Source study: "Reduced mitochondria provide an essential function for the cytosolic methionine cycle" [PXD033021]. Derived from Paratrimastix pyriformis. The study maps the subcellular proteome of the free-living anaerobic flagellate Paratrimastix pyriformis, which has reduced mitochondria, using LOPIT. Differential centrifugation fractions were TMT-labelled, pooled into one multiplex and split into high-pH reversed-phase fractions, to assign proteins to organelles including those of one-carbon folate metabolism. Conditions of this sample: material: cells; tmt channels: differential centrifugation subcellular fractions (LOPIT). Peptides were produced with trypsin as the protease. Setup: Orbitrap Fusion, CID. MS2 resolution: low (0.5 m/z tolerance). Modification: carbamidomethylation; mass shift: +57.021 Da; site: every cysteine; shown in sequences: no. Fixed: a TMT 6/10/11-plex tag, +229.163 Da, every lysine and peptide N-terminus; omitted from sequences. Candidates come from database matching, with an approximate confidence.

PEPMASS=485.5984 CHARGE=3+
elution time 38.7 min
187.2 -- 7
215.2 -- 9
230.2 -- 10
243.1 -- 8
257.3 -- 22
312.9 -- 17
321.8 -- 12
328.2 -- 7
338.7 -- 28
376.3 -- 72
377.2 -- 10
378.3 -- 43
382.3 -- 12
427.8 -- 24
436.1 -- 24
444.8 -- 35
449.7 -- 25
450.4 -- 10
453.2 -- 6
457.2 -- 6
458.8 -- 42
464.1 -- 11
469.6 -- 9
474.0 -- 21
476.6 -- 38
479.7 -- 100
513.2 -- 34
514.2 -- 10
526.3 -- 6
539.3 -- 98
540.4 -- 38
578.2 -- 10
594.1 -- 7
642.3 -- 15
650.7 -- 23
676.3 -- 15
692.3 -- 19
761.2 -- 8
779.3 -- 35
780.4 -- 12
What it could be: {"YANNSHYK": 0.99}
Modifications: only the fixed ones
Theoretical neutral mass: 1453.7720 Da
Precursor mass error: +1.0 ppm
Matched intensity: 55%
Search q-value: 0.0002
Taxon: Paratrimastix pyriformis
Ions assigned:
y1 376.3
y2 539.3
y3 676.3
y3^2+ 338.7
y4^2+ 382.3
b2 464.1
b3 578.2
b4 692.3
b5 779.3
b6^2+ 458.8
b6-18^2+ 449.7
a2 436.1
precursor-18^3+ 479.7
y1 isotope 377.2
b5 isotope 780.4